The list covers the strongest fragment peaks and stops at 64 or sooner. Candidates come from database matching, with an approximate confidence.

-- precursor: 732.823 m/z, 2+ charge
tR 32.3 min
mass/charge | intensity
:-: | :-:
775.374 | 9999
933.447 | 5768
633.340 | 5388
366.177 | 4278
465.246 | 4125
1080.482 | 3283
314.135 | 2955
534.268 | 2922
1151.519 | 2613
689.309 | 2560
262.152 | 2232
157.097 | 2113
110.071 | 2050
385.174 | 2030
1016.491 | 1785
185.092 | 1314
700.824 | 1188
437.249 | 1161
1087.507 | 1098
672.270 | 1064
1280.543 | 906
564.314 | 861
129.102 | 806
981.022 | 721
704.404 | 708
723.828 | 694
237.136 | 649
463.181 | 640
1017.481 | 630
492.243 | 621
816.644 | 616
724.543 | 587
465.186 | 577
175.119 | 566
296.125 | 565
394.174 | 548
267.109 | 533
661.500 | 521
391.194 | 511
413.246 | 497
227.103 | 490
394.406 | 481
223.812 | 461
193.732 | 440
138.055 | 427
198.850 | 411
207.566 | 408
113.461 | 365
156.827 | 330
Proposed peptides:
1) SPEAM[+15.9949]GTPWTESR (0.99)
Molecular formula: C61H93N17O23S
Theoretical neutral mass: 1463.6351 Da
Backbone bonds with an ion: 10 of 12
Taxon: Homo sapiens
Residues the ladder does not order: G6-T7, P8-W9
Peak assignments: 775.374 is y6 | 933.447 is y8 | 1080.482 is y9 | 314.135 is b3 | 1151.519 is y10 | 689.309 is y12 2+ | 262.152 is y2 | 157.097 is a2 | 385.174 is b4 | 185.092 is b2 | 700.824 is precursor-CH4SO 2+ | 672.270 is b7-H2O | 723.828 is precursor-H2O 2+ | 492.243 is y4 | 175.119 is y1 | 296.125 is b3-H2O | 391.194 is y3 | 227.103 is int. PE

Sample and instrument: Species sampled: Homo sapiens. Fragmentation type: HCD.